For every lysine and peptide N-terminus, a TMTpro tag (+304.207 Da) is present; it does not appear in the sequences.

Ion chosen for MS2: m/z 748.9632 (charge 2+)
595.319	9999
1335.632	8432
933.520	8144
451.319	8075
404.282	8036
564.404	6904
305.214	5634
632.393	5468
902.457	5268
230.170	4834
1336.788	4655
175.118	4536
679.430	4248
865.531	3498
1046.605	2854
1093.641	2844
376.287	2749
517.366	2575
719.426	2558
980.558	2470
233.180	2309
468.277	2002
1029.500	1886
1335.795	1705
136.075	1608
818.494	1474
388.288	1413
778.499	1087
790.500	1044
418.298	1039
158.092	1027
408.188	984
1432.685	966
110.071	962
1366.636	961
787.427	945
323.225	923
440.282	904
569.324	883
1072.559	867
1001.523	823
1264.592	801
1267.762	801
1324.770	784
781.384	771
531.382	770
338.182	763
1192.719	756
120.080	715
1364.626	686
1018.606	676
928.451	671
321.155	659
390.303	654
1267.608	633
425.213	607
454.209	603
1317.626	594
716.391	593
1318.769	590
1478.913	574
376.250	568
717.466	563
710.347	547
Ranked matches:
* VIN(deam)SVDIK (99%)
Modified residues: deamidation on N3
Calculated mass: 1495.9107 Da
Bond coverage: 7 of 7
Protein's organism: Mus musculus
Precursor neutral mass: 1495.912 Da
Peak labels: {"933.520": "b6", "451.319": "y1", "404.282": "b1", "564.404": "y2", "305.214": "intact tag", "632.393": "b3", "679.430": "y3", "865.531": "y5", "1046.605": "b7", "1093.641": "y7", "376.287": "a1", "517.366": "b2", "719.426": "b4", "980.558": "y6", "818.494": "b5", "778.499": "y4", "790.500": "a5", "1018.606": "a7"}

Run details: Source organism: Mus musculus. The sample: strain: C57BL/6J; genotype: wild type; mixed in run: ages 6, 15, 24 and 30 months. Protease used: trypsin. Spectrometer: Orbitrap Fusion Lumos.